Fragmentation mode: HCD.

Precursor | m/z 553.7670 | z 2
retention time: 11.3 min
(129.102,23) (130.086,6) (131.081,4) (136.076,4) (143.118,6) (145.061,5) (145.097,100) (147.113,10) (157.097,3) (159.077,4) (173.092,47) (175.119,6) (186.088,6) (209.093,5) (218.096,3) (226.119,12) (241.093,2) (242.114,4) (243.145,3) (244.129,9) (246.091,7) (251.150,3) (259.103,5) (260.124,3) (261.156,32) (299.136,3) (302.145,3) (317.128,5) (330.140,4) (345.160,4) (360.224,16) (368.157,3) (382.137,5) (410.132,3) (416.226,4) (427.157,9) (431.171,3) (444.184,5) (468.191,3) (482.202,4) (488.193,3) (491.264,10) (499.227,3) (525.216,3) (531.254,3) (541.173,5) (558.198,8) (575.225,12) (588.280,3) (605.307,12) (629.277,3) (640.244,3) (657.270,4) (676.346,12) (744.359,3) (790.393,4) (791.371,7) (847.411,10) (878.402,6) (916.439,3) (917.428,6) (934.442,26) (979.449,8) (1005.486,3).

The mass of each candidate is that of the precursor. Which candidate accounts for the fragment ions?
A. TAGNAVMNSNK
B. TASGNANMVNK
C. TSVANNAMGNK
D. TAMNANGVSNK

B, TASGNANMVNK. In terms of matched b and y ions, the counts are 5 for A, 12 for B, 3 for C and 5 for D.

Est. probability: 0.99
Assignments: y(1)-H2O = 129.10, y(1)-NH3 = 130.09, AS-CO internal = 131.08, SG internal = 145.06, a(2) = 145.10, y(1) = 147.11, AS internal = 159.08, b(2) = 173.09, NA internal = 186.09, NM-CO internal = 218.10, SGN-H2O internal = 241.09, b(3)-H2O = 242.11, y(2)-H2O = 243.15, y(2)-NH3 = 244.13, NM internal = 246.09, SGN internal = 259.10, b(3) = 260.12, y(2) = 261.16, b(4)-H2O = 299.14, ANM internal = 317.13, ASGN internal = 330.14, NMV internal = 345.16, y(3) = 360.22, NANM internal = 431.17, y(4) = 491.26, y(5)-NH3 = 588.28, y(5) = 605.31, y(6) = 676.35, y(7) = 790.39, y(8) = 847.41, y(9)-H2O = 916.44, y(9) = 934.44, y(10) = 1005.49